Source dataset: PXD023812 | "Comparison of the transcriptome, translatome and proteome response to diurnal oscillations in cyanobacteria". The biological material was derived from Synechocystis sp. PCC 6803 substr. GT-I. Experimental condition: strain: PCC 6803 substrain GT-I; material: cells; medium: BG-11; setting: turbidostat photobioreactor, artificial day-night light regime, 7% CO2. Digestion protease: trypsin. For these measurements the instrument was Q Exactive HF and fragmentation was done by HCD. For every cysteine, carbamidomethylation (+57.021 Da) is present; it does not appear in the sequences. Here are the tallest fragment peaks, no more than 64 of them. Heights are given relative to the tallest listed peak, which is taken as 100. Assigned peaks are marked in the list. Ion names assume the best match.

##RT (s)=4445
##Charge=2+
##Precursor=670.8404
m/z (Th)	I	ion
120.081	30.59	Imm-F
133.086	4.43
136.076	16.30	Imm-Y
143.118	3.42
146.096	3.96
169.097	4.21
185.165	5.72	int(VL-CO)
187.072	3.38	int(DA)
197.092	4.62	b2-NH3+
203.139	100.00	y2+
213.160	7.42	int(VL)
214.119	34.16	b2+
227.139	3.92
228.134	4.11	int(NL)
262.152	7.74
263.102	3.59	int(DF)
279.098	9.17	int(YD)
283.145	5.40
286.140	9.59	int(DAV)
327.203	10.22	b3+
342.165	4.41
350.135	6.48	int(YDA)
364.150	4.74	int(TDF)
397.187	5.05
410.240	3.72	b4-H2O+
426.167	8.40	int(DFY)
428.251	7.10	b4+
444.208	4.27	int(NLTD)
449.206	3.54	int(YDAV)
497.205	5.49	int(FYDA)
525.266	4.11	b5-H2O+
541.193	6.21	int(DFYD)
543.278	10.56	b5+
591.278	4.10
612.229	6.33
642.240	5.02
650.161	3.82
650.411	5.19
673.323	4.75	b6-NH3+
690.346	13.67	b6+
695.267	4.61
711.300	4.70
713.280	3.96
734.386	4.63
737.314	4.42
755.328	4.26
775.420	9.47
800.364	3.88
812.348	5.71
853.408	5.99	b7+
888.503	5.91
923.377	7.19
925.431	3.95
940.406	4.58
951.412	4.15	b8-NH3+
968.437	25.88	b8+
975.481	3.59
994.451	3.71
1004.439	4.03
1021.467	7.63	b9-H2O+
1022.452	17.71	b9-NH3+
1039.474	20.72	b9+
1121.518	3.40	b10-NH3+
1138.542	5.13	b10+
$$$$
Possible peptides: {"VNLTDFYDAVLA": "98%"}
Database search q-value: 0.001
Organism: Synechocystis sp.
Specificity: one end was not made by the enzyme
Order not shown by the fragments: V1-N2, L11-A12